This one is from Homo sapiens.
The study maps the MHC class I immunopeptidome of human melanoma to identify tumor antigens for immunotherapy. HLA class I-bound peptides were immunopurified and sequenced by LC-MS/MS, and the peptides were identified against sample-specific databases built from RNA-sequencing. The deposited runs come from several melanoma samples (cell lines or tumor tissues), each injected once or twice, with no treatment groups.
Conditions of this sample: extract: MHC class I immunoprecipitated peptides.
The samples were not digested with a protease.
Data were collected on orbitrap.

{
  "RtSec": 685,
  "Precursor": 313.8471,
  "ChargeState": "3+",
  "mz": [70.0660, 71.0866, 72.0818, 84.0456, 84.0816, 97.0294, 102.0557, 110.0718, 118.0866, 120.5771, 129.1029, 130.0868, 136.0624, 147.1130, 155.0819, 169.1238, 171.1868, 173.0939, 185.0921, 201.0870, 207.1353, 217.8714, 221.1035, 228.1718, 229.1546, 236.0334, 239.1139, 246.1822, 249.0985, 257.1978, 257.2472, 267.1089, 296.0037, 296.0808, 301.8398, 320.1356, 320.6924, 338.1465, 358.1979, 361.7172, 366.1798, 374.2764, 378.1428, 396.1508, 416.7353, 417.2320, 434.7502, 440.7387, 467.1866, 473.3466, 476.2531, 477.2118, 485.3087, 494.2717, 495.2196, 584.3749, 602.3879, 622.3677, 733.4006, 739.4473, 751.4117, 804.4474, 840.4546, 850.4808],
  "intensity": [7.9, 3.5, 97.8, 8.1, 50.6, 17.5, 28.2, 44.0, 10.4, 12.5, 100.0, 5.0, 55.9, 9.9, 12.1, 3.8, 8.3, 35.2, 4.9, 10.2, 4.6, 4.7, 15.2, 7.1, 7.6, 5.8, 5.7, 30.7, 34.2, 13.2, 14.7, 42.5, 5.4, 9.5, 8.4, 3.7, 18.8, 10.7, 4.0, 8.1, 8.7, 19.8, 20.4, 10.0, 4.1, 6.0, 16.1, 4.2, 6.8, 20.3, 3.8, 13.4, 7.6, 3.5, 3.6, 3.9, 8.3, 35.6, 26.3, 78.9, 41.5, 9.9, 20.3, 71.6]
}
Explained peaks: 118.0866 = y_1 +V, 246.1822 = y_2 +K, 374.2764 = y_3 +K, 473.3466 = y_4 +V, 602.3879 = y_5 +E, 739.4473 = y_6 +H, 434.7502 = y_7^2+ +E, 201.0870 = b_2 +AE, 338.1465 = b_3 +H, 467.1866 = b_4 +E, 228.1718 = y_2-H2O, 229.1546 = y_2-NH3, 584.3749 = y_5-H2O, 361.7172 = y_6-NH3^2+, 850.4808 = y_7-H2O, 320.1356 = b_3-H2O, 173.0939 = a_2, 239.1139 = int. EH-CO, 249.0985 = int. EH-H2O, 257.1978 = int. KK, 267.1089 = int. EH, 366.1798 = int. HEV, 378.1428 = int. EHE-H2O, 396.1508 = int. EHE, 485.3087 = int. EVKK, 494.2717 = int. HEVK, 495.2196 = int. EHEV, 72.0818 = imm. V, 84.0456 = imm. E-H2O, 84.0816 = imm. K-NH3, 102.0557 = imm. E, 110.0718 = imm. H
Matches:
  AEHEVKKV, 0.99
Modified residues: none | Elemental formula: C41H70N12O13 | Share of listed intensity explained: 59% | Cleavages seen: 7 of 7 | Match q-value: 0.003 | Source protein: Apoptotic chromatin condensation inducer in the nucleus (ACIN1, Q9UKV3) | Location: 964-971 | Species: Homo sapiens | Precursor neutral mass: 938.519 Da